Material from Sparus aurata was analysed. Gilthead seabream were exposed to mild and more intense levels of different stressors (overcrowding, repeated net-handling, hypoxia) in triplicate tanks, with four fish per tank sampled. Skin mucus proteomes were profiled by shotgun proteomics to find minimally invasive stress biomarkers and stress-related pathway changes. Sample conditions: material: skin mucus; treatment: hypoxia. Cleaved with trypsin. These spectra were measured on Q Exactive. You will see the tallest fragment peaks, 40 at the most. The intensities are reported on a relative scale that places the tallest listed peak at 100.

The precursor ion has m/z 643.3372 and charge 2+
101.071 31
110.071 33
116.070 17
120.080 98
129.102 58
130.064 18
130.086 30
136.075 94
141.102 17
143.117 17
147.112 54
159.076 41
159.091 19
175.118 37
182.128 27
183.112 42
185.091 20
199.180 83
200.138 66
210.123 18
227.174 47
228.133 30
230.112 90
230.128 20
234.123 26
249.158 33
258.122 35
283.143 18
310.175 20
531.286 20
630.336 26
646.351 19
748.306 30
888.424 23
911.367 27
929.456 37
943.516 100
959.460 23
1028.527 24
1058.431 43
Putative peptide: QVVAGM[Oxidation]NYFIK [90%]
Molecular formula: C59H92N14O16S
Share of listed intensity explained: 36%
From protein: Cystatin-B (LOC115570104, A0A671WCN9)
Residues: 48-58
Species: Sparus aurata
Neutral mass: 1284.660 Da
Order taken from the database: Q1-V2, G5-I10
Peaks accounted for:
  101.071 a1
  120.080 Imm-F
  129.102 y1-18
  130.086 y1-17
  136.075 Imm-Y
  147.112 y1
  200.138 a2
  210.123 b2-18
  228.133 b2
  310.175 b3-17
  888.424 y7
  959.460 y8